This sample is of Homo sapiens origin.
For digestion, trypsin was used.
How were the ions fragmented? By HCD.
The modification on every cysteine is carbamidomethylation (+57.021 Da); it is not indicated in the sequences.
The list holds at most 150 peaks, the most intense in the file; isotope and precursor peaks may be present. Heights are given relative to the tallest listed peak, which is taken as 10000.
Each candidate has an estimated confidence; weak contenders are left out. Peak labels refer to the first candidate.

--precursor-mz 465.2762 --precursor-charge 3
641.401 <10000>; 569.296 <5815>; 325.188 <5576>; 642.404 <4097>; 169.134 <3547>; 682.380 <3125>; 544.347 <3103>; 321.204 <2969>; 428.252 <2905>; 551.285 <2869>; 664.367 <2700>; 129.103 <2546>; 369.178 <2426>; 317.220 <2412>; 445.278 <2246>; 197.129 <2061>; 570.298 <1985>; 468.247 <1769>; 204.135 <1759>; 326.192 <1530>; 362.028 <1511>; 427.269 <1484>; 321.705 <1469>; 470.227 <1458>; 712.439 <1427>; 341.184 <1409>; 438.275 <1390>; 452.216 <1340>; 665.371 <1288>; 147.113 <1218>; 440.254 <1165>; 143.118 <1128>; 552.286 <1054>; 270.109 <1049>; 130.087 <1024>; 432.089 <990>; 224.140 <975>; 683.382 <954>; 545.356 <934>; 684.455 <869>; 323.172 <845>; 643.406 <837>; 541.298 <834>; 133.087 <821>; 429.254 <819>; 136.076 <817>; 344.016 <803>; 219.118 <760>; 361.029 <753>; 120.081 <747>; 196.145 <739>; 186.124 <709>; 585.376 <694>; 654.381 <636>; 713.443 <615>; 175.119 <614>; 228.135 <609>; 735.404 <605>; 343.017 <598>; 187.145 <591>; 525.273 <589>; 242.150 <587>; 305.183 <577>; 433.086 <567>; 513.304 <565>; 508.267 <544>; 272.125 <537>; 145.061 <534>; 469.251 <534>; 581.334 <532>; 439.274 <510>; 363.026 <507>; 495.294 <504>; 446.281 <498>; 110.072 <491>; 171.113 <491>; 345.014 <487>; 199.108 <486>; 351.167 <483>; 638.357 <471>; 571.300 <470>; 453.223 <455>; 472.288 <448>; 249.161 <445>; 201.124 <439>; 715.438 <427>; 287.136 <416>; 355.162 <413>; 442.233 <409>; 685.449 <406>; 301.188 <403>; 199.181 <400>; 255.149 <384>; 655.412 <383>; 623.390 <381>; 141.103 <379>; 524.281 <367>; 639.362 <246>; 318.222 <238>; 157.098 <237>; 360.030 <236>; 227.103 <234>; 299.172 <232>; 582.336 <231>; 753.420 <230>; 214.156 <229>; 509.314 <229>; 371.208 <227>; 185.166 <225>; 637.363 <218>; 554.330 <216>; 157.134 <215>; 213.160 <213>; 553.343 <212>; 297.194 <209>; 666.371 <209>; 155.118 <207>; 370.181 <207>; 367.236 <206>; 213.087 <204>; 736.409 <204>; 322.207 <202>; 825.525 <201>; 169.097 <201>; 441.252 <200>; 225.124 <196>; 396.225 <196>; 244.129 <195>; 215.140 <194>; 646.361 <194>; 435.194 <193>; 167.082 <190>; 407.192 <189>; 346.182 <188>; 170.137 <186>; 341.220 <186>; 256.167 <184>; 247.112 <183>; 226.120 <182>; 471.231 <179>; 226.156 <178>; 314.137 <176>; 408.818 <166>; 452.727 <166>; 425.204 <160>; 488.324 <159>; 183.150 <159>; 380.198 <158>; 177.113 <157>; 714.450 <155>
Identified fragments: 147.113 y1; 204.135 y2; 317.220 y3; 445.278 y4; 544.347 y5; 641.401 y6; 321.204 y6^2; 712.439 y7; 825.525 y8; 199.108 b2; 314.137 b3; 470.227 b5; 569.296 b6; 682.380 b7; 753.420 b8; 129.103 y1-H2O; 130.087 y1-NH3; 186.124 y2-H2O; 427.269 y4-H2O; 428.252 y4-NH3; 452.216 b5-H2O; 551.285 b6-H2O; 664.367 b7-H2O; 735.404 b8-H2O; 171.113 a2; 442.233 a5; 541.298 a6; 654.381 a7; 141.103 internal AP-CO; 157.098 internal GV; 169.097 internal AP; 169.134 internal PV-CO; 185.166 internal VL-CO; 197.129 internal PV; 213.087 internal PN[+0.9840]; 213.160 internal VL; 214.156 internal QL-CO; 228.135 internal VQ; 242.150 internal QL; 256.167 internal GVV; 270.109 internal PN[+0.9840]G; 272.125 internal N[+0.9840]GV; 299.172 internal QLG; 325.188 internal PVQ; 341.220 internal VQL; 369.178 internal PN[+0.9840]GV; 396.225 internal APVQ; 438.275 internal PVQL; 468.247 internal PN[+0.9840]GVV; 495.294 internal PVQLG; 581.334 internal PN[+0.9840]GVVL; 170.137 internal PV-CO 13C; 318.222 y3 13C; 321.705 y6^2 13C; 322.207 y6^2 13C2; 326.192 internal PVQ 13C; 370.181 internal PN[+0.9840]GV 13C; 429.254 y4-NH3 13C; 439.274 internal PVQL 13C; 446.281 y4 13C; 453.223 b5-H2O 13C; 469.251 internal PN[+0.9840]GVV 13C; 471.231 b5 13C; 545.356 y5 13C; 552.286 b6-H2O 13C; 570.298 b6 13C; 571.300 b6 13C2; 582.336 internal PN[+0.9840]GVVL 13C; 642.404 y6 13C; 643.406 y6 13C2; 665.371 b7-H2O 13C; 666.371 b7-H2O 13C2; 683.382 b7 13C; 713.443 y7 13C; 714.450 y7 13C2; 736.409 b8-H2O 13C
Potential peptides:
#1 TPN[+0.9840]GVVLAPVQLGK | very strong
Formula: C63H108N16O19 | Theoretical neutral mass: 1392.7977 Da | Explained intensity: 74% | Backbone bonds with an ion: 11 of 13 | Source protein: Cytoplasmic dynein 1 heavy chain 1 (DYNC1H1, Q14204) | Residues: 2644-2657 | Neutral mass: 1392.807 Da | Stretches of unproven order: T1-P2, G4-V5